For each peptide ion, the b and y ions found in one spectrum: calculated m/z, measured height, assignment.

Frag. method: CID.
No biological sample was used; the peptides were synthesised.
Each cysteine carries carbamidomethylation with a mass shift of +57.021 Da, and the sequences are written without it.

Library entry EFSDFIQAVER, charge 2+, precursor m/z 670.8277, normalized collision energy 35
277.118 4 b2
304.162 41 y2
358.208 2 y6++
364.150 2 b3
403.230 26 y3
431.743 1 y7++
474.267 56 y4
479.177 3 b4
532.772 5 y9++
602.326 100 y5
606.306 3 y10++
626.246 15 b5
715.410 51 y6
739.330 19 b6
862.478 18 y7
867.388 11 b7
938.425 7 b8
977.505 10 y8
1037.494 15 b9
1064.537 25 y9
1166.536 5 b10

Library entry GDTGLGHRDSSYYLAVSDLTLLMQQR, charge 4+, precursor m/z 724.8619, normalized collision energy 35
281.642 2 y4++
303.178 13 y2
303.811 2 b9+++
338.184 4 y5++
394.726 5 y6++
431.236 40 y3
445.250 3 y7++
498.728 1 b10++
501.230 2 b6
508.236 2 b14+++
531.915 4 b15+++
542.244 2 b11++
559.305 2 y9++
562.277 100 y4
564.937 11 b16+++
593.948 4 b17+++
602.821 2 y10++
623.776 2 b12++
632.290 6 b18+++
638.289 1 b7
652.356 3 y11++
669.985 6 b19+++
675.361 63 y5
703.668 54 b20+++
705.308 12 b13++
741.362 19 b21+++
744.416 1 y13++
761.850 10 b14++
779.057 40 b22+++
788.445 24 y6
794.390 2 b8
797.368 27 b15++
799.406 4 y20+++
818.413 2 y21+++
822.737 22 b23+++
846.902 40 b16++
856.108 6 y22+++
865.423 3 b24+++
875.115 3 y23+++
889.492 18 y7
890.418 21 b17++
908.110 9 b25+++
909.417 16 b9
947.140 1 y25+++
947.932 46 b18++
994.512 2 y17++
996.449 3 b10
1002.576 3 y8
1004.474 23 b19++
1054.998 30 b20++
1083.481 2 b11
1111.540 56 b21++
1168.082 31 b22++
1204.635 1 y10
1233.602 4 b23++

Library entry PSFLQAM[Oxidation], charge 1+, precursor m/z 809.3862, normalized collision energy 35
237.090 2 y2
332.160 10 b3
365.149 12 y3
445.245 17 b4
478.233 13 y4
573.303 67 b5
625.301 14 y5
644.340 100 b6
712.333 3 y6

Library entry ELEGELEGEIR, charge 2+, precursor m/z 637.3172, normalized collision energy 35
243.134 9 b2
288.203 27 y2
358.701 2 y6++
372.177 7 b3
417.246 10 y3
429.198 9 b4
451.733 3 y8++
474.267 100 y4
516.254 32 y9++
558.241 15 b5
572.796 8 y10++
603.310 82 y5
671.325 10 b6
716.394 98 y6
800.367 16 b7
845.436 13 y7
857.389 3 b8
902.458 56 y8
986.431 8 b9
1031.500 28 y9
1099.515 7 b10
1144.584 2 y10

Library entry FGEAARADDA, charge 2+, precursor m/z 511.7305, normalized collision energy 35
205.097 35 b2
320.109 2 y3
334.140 23 b3
391.146 5 y4
405.177 21 b4
409.686 9 y8++
438.196 3 y9++
467.207 100 b9++
476.214 16 b5
547.247 26 y5
618.284 49 y6
632.315 16 b6
689.321 65 y7
703.352 10 b7
818.379 53 b8
875.385 23 y9
933.406 3 b9

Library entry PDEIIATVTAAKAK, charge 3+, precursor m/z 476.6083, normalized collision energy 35
173.626 4 y3++
213.087 11 b2
244.663 7 y5++
295.187 26 y6++
342.130 19 b3
344.721 15 y7++
346.245 7 y3
395.245 11 y8++
417.282 37 y4
430.764 22 y9++
455.214 30 b4
487.306 11 y10++
488.319 44 y5
543.848 22 y11++
568.298 26 b5
589.367 100 y6
605.838 15 b12++
608.369 33 y12++
639.335 22 b6
641.356 19 b13++
665.882 52 y13++
688.435 19 y7
740.383 22 b7
789.483 7 y8
860.520 7 y9

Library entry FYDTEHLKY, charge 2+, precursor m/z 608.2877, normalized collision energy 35
182.081 6 y1
310.176 1 y2
311.139 2 b2
345.184 4 y5++
423.260 4 y3
426.166 2 b3
453.703 7 b7++
517.751 100 b8++
527.214 16 b4
534.753 1 y8++
560.319 2 y4
656.256 1 b5
689.362 6 y5
790.409 6 y6
905.436 8 y7
906.399 4 b7
1034.494 16 b8

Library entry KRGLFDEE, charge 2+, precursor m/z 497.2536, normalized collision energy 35
148.060 6 y1
277.103 13 y2
285.203 6 b2
301.692 3 b5++
342.225 1 b3
359.206 36 b6++
392.130 14 y3
423.727 55 b7++
433.206 29 y7++
455.309 11 b4
539.198 4 y4
602.377 25 b5
709.304 2 y6
717.404 100 b6
846.447 17 b7
865.405 7 y7

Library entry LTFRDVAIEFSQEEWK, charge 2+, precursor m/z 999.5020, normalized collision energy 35
333.192 19 y2
462.235 12 y3
518.309 8 b4
523.287 4 b9++
541.743 4 y8++
591.277 15 y4
596.822 8 b10++
633.336 42 b5
633.804 8 y10++
640.338 12 b11++
704.367 8 b12++
719.336 12 y5
732.404 23 b6
768.888 15 b13++
803.441 31 b7
806.368 42 y6
818.902 8 y13++
833.410 12 b14++
892.436 19 y14++
916.525 100 b8
926.449 27 b15++
942.960 27 y15++
953.436 69 y7
1045.568 92 b9
1082.479 62 y8
1192.636 50 b10
1195.563 35 y9
1266.600 27 y10
1279.668 19 b11
1365.668 23 y11
1407.727 27 b12
1480.695 8 y12
1536.769 42 b13
1665.812 92 b14
1851.891 19 b15

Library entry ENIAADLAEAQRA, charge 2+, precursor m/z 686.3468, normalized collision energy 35
244.093 6 b2
246.156 13 y2
357.177 11 b3
374.215 19 y3
428.214 8 b4
445.252 45 y4
499.251 11 b5
508.262 2 y10++
564.804 6 y11++
574.294 63 y5
614.278 10 b6
621.826 2 y12++
641.823 100 b12++
645.331 59 y6
727.362 15 b7
758.416 23 y7
798.399 23 b8
873.442 51 y8
927.442 25 b9
944.480 38 y9
998.479 17 b10
1015.517 40 y10
1126.537 15 b11
1128.601 8 y11

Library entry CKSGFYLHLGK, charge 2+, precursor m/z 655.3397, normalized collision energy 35
204.134 6 y2
289.133 21 b2
290.631 4 b5++
317.218 12 y3
376.165 8 b3
428.705 2 b7++
439.250 8 y7++
454.277 21 y4
497.234 15 b8++
553.776 17 b9++
567.361 12 y5
575.324 8 y10++
580.255 12 b5
582.287 23 b10++
730.425 21 y6
743.318 8 b6
856.402 19 b7
877.493 8 y7
934.515 29 y8
993.461 23 b8
1021.547 100 y9
1106.545 25 b9
1163.567 12 b10

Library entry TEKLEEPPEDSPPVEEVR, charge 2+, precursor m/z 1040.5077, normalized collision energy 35
472.277 6 b4
532.273 2 y4
584.772 1 b10++
601.319 6 b5
675.830 6 y12++
728.394 3 y6
730.362 38 b6
825.446 14 y7
827.415 4 b7
912.479 41 y8
925.463 13 y16++
1027.505 5 y9
1053.510 2 b9
1156.548 2 y10
1168.537 21 b10
1253.601 7 y11
1255.569 8 b11
1350.654 100 y12
1352.622 21 b12
1479.696 9 y13
1548.743 1 b14
1608.739 6 y14
1721.823 4 y15
1806.828 2 b16
1905.896 1 b17